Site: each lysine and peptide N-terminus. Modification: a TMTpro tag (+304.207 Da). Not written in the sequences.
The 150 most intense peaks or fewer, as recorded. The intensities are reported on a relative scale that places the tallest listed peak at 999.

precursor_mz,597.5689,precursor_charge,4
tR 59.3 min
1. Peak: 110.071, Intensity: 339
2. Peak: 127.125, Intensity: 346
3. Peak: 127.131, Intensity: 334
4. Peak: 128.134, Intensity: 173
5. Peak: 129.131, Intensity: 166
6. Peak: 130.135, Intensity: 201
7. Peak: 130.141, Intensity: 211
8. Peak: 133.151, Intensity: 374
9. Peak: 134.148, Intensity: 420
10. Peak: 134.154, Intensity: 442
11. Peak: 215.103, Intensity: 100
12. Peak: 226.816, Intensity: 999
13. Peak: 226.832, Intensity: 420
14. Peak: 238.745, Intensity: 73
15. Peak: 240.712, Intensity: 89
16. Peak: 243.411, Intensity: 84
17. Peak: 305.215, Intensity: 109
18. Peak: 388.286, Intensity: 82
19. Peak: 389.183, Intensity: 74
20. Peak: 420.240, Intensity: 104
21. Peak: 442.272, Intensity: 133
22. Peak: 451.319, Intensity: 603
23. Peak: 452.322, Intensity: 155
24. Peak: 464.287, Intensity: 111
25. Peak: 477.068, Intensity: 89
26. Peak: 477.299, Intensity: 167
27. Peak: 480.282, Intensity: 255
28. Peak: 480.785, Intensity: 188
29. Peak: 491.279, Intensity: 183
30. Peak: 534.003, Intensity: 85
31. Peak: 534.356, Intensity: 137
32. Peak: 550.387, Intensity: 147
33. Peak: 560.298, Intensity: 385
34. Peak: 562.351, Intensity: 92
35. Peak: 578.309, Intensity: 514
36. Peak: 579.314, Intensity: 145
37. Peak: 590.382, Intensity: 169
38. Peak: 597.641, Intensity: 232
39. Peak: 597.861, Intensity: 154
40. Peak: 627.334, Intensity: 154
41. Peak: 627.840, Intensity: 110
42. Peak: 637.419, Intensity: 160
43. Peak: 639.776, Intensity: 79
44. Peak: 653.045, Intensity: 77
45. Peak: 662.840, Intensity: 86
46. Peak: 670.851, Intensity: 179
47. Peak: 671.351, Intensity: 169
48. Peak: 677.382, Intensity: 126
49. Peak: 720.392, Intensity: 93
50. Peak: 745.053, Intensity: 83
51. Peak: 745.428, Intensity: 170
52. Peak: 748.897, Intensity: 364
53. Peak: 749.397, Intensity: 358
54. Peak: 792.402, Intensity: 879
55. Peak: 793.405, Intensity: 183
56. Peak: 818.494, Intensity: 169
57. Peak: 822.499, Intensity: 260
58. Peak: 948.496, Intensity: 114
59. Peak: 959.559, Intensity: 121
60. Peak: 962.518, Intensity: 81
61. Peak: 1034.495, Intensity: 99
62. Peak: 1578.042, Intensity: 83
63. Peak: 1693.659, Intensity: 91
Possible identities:
* DASVDVGVSYMHGQSVK	99%
Modifications: only the fixed ones
Calculated monoisotopic mass: 2386.2448 Da
Precursor mass error: +0.7 ppm
Cleavages seen: 14 of 16
Residues the ladder does not order: Y10-M11, G13-Q14
Fragment assignments: 792.40 is b5, 451.32 is y1, 578.31 is b3, 134.15 is reporter ion, 134.15 is reporter ion, 560.30 is b3-H2O, 133.15 is reporter ion, 748.90 is y11(2+), 749.40 is y11(2+)+i, 127.13 is reporter ion, 110.07 is imm(H), 127.13 is reporter ion, 822.50 is y5, 480.28 is y6(2+), 130.14 is reporter ion, 130.14 is reporter ion, 480.79 is y6(2+)+i, 491.28 is b2, 793.41 is b5+i, 670.85 is y9(2+), 128.13 is reporter ion, 671.35 is y9(2+)+i, 129.13 is reporter ion, 637.42 is y3, 452.32 is y1+i, 627.33 is y8(2+), 550.39 is y2, 579.31 is b3+i, 677.38 is b4, 959.56 is y6, 948.50 is b7, 627.84 is y8(2+)+i, 305.22 is cleaved tag, 420.24 is b1, 215.10 is VD internal, 720.39 is y10(2+)

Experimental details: The digesting enzyme was trypsin. The instrument used was Orbitrap Fusion Lumos.